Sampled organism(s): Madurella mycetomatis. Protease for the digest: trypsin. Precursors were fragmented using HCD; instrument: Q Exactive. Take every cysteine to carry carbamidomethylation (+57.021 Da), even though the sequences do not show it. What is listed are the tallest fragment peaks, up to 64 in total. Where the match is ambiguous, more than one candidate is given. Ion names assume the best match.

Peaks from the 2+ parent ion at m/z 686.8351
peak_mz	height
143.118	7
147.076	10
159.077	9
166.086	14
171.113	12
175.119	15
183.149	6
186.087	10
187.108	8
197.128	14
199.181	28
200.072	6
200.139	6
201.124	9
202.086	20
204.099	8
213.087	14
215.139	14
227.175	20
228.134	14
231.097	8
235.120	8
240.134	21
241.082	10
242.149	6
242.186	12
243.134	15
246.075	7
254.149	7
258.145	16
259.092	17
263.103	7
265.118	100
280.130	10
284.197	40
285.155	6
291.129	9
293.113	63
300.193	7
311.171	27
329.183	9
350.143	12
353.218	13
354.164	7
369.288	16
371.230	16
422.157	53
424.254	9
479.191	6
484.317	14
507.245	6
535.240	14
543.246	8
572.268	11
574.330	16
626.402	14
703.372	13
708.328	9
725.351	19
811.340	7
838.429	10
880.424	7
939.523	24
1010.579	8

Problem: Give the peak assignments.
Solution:
* 166.086 = y1
* 263.103 = y2-NH3
* 265.118 = a2
* 280.130 = y2
* 293.113 = b2
* 353.218 = internal-IKE-H2O
* 371.230 = internal-IKE
* 422.157 = b3
* 484.317 = internal-EIIK
* 507.245 = a4
* 535.240 = b4
* 725.351 = y6
* 838.429 = y7

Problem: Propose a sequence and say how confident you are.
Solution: YEEIIKETSNF, 0.99

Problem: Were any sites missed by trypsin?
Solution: The peptide has 1, after K6.

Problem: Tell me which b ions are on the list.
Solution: b2, b3 and b4.

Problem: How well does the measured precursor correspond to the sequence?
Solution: From the calculated m/z, 686.8352, an error of -0.1 ppm follows.